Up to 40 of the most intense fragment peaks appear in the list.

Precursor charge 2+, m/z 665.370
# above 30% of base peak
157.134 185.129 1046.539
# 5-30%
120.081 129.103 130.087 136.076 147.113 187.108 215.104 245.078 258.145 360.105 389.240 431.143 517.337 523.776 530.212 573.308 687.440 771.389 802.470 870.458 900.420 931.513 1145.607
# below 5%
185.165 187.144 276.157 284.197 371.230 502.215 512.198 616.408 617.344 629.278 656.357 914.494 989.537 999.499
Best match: AIVDEDAVKLEK - 99%
Formula: C58H100N14O21; Explained intensity: 85%; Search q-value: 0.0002; Measured neutral mass: 1328.725 Da; Residues the ladder does not order: A1-I2
Interpreted peaks: {"a2": 157.134, "b2": 185.129, "y9": 1046.539, "y1-H2O": 129.103, "y10": 1145.607, "y10++": 573.308, "y4": 517.337, "y1": 147.113, "int(DEDA)": 431.143, "y8": 931.513, "int(VD)": 215.104, "y7": 802.470, "y1-NH3": 130.087, "y6": 687.440, "y3": 389.240, "y9++": 523.776, "int(DE)": 245.078, "y2-H2O": 258.145, "int(VD-CO)": 187.108, "int(DED)": 360.105, "y5": 616.408, "y2": 276.157, "b3": 284.197, "y3-H2O": 371.230, "y8-NH3": 914.494}

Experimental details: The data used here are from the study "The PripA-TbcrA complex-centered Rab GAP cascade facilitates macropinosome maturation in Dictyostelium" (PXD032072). The origin of the sample is Dictyostelium discoideum. The peptides result from digestion with trypsin. Mass spectrometer Q Exactive, fragmentation HCD.